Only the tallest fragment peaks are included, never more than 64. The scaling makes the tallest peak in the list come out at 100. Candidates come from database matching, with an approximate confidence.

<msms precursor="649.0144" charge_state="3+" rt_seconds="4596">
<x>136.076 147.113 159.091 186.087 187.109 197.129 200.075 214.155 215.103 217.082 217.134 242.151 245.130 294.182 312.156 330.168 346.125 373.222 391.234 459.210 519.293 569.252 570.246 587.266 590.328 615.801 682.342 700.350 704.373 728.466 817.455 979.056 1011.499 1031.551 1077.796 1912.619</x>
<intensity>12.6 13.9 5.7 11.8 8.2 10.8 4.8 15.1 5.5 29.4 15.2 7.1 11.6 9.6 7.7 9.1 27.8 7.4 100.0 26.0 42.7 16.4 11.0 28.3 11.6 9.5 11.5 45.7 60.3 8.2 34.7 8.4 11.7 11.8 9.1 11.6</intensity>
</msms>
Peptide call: QISEEIITDVINAGAPFK, 99%
PTMs: none | Formula: C87H141N21O29 | Calculated mass: 1944.0204 Da | Share of listed intensity explained: 88% | Bond coverage: 11 of 17
Fragment assignments: 147.11: y1, 186.09: int(NA), 187.11: int(DV-CO), 214.16: a2, 215.10: int(DV), 217.08: int(SE), 217.13: int(PF-CO), 242.15: b2, 245.13: int(PF), 294.18: y2, 312.16: b3-NH3, 330.17: int(ISE), 346.13: int(SEE), 373.22: y3-H2O, 391.23: y3, 459.21: int(ISEE), 519.29: y5, 569.25: b5-H2O, 570.25: b5-NH3, 587.27: b5, 590.33: y6, 682.34: b6-H2O, 700.35: b6, 704.37: y7, 817.46: y8, 1011.50: b9-H2O, 1031.55: y10

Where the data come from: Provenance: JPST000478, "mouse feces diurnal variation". Sample conditions: organism: Mus musculus; material: feces. Protein digestion was performed with trypsin. The mass spectrometer used for acquisition was Q Exactive.